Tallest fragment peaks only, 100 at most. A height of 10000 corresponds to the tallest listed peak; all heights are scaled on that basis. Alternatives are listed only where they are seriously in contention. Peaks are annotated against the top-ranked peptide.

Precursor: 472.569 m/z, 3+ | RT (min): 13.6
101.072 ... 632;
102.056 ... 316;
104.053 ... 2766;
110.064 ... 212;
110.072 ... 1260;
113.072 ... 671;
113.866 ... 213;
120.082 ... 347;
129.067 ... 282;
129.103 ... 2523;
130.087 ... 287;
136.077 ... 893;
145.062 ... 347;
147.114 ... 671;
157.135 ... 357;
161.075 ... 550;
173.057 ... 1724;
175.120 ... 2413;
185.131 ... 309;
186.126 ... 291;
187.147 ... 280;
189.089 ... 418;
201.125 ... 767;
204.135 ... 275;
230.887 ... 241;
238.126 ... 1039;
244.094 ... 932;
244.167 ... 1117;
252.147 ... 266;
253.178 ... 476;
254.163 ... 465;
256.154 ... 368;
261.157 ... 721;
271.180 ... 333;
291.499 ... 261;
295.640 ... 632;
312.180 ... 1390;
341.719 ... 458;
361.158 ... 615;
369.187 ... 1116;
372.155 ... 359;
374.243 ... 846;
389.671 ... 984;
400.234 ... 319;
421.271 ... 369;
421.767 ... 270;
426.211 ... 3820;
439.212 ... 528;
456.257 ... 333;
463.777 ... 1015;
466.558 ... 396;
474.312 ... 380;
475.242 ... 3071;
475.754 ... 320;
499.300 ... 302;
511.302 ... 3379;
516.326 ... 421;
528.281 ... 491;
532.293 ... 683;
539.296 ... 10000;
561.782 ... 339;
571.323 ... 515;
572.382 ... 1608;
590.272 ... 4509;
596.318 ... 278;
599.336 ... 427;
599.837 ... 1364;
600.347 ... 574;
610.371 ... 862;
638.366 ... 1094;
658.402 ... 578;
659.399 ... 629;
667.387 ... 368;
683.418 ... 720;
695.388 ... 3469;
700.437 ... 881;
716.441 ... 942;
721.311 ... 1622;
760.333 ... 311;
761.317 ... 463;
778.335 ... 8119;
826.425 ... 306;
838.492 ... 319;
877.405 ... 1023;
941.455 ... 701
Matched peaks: y(1) +R = 175.120 | y(2) +H = 312.180 | y(3) +Y = 475.242 | y(3)^2 = 238.126 | y(4) +D = 590.272 | y(4)^2 = 295.640 | y(5) +M = 721.311 | y(5)^2 = 361.158 | y(6) +G = 778.335 | y(6)^2 = 389.671 | y(7) +V = 877.405 | b(2) +RP = 254.163 | b(3) +D = 369.187 | b(4) +G = 426.211 | b(5) +I = 539.296 | b(6) +V = 638.366 | b(7) +G = 695.388 | b(8) +M = 826.425 | b(9) +D = 941.455 | y(6)-H2O = 760.333 | y(6)-NH3 = 761.317 | a(5) = 511.302 | a(6) = 610.371 | imm(M) = 104.053 | imm(H) = 110.072 | imm(Y) = 136.077
Call: RPDGIVGMDYHR
Reliability: 0.99
Chemical formula: C60H94N20O18S
Calculated mass: 1414.6776 Da
Cleavages seen: 10 of 11
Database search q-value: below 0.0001
Neutral mass: 1414.685 Da
Order taken from the database: R1-P2
Looks chimeric with: DGAQVVLGGK [z=2] - y(1) = 147.114 | b(2) = 173.057 | y(2) = 204.135 | b(3) = 244.094 | y(3) = 261.157 | b(4) = 372.155 | y(4) = 374.243 | y(6) = 572.382 | y(7) = 700.437

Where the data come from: The biological material was derived from Acididesulfobacillus acetoxydans. The sample: strain: DSM 29876; material: cells; medium: anoxic basal medium with glycerol and yeast extract; time: mid-exponential phase; treatment: sulfate as electron acceptor (20 mM sulfate). For digestion, trypsin was used. Measured on Orbitrap Exploris 480 (HCD).